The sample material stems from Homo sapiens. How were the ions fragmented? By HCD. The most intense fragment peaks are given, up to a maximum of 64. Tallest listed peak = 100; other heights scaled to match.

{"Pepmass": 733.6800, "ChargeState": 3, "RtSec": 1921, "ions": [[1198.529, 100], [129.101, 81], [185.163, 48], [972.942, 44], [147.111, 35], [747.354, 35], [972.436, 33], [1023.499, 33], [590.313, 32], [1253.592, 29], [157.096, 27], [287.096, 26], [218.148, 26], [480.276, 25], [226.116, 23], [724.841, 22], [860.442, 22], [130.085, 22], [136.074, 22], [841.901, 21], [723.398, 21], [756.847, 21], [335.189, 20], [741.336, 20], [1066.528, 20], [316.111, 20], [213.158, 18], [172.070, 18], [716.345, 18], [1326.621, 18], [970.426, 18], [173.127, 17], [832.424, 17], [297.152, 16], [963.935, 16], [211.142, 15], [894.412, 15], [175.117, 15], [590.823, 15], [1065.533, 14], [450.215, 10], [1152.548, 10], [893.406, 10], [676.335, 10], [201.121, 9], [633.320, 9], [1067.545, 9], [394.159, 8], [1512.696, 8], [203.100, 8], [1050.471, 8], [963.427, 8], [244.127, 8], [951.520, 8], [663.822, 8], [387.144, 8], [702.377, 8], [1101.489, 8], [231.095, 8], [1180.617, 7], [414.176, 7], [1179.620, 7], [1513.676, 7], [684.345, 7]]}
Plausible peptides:
1. [Acetyl]-GVGTC[Carbamidomethyl]GIADKPMTQYQDTSK, probability 90%
Modifications: acetylation on the N-terminus and carbamidomethylation on C5
Chemical formula: C91H147N25O34S2
Theoretical neutral mass: 2197.9984 Da
Mass error: +9.0 ppm
Share of listed intensity explained: 41%
Protein match: Survival of motor neuron-related-splicing factor 30 (SMNDC1, O75940)
Protein positions: 210-229
Organism: Homo sapiens
Precursor neutral mass: 2198.018 Da
Residues the ladder does not order: V2-G3, T4-C5, G6-I7, A8-D9, T13-Q14, Y15-Q16, T18-S19
Fragment ions: y1-H2O (129.101); y1-NH3 (130.085); imm Y (136.074); y1 (147.111); y3 (335.189); y4 (450.215); y11 2+ (663.822); y6 (741.336); y13 2+ (756.847); y15 2+ (841.901); y17-H2O 2+ (963.427); y17-NH3 2+ (963.935); y8 (970.426); y17 2+ (972.436); y17 2+ iso1 (972.942); y19 2+ (1050.471); y9 (1101.489); y10 (1198.529); y11 (1326.621); y13 (1512.696)